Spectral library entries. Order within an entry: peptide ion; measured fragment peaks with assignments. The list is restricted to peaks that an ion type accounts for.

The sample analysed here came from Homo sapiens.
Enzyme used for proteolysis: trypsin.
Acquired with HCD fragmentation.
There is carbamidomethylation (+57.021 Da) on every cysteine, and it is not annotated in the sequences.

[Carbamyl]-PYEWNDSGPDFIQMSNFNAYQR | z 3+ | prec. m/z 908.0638
101.072 8 Imm-Q
104.054 5 Imm-M
113.071 39 a1+
120.081 27 Imm-F
136.076 14 Imm-Y
141.066 95 b1+
159.092 10 Imm-W
175.119 26 y1+
213.087 9 int. PD
242.150 7 int. IQ
270.109 8 int. GPD
276.134 28 a2+
293.113 20 int. YE
303.178 18 y2+
304.129 82 b2+
360.156 6 int. PDF
405.177 14 a3+
433.172 100 b3+
466.241 26 y3+
537.279 25 y4+
619.255 18 b4+
620.781 10 y10-H2O++
651.322 36 y5+
751.353 7 y12-NH3++
798.391 30 y6+
865.900 6 y14++
894.416 9 y15++
912.434 34 y7+
935.352 5 b7+
982.439 6 y8-NH3+
999.466 82 y8+
1113.482 5 y9-NH3+
1130.506 64 y9+
1241.541 16 y10-NH3+
1258.566 63 y10+
1371.652 17 y11+
1518.708 5 y12+
Confidence in the match: almost certain